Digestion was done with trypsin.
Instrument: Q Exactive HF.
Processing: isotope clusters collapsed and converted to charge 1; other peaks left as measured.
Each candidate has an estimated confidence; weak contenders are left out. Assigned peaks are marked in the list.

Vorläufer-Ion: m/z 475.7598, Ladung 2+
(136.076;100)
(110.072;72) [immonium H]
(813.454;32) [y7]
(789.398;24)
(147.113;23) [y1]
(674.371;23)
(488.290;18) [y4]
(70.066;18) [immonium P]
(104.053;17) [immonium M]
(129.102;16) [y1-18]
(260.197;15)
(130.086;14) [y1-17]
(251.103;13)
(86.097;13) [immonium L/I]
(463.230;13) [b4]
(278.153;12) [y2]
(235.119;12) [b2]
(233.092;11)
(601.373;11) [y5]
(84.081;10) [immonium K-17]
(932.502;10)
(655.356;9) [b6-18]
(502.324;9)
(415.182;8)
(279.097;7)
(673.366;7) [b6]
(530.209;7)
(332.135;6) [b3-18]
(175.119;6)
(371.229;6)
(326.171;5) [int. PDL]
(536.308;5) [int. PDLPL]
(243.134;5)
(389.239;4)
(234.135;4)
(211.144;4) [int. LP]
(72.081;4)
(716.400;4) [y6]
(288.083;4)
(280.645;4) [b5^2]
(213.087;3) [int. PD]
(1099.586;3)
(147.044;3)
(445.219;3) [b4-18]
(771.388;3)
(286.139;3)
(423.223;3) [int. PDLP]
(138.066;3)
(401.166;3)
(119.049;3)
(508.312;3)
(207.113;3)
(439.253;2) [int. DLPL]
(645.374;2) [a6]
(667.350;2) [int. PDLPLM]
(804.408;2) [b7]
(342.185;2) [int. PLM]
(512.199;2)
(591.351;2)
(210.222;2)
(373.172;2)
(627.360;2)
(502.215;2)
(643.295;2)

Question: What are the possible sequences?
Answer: HPDLPLMK [almost certain, 99%]

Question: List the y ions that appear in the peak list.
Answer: y1, y2, y4, y5, y6 and y7.

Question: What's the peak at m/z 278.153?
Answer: The ion y2 gives the peak at m/z 278.153; it corresponds to the last 2 residues (MK), charge 1+.

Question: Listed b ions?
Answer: b2, b4, b5, b6 and b7.

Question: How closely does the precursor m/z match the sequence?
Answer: The theoretical value, m/z 475.7600, yields a relative error of -0.5 ppm.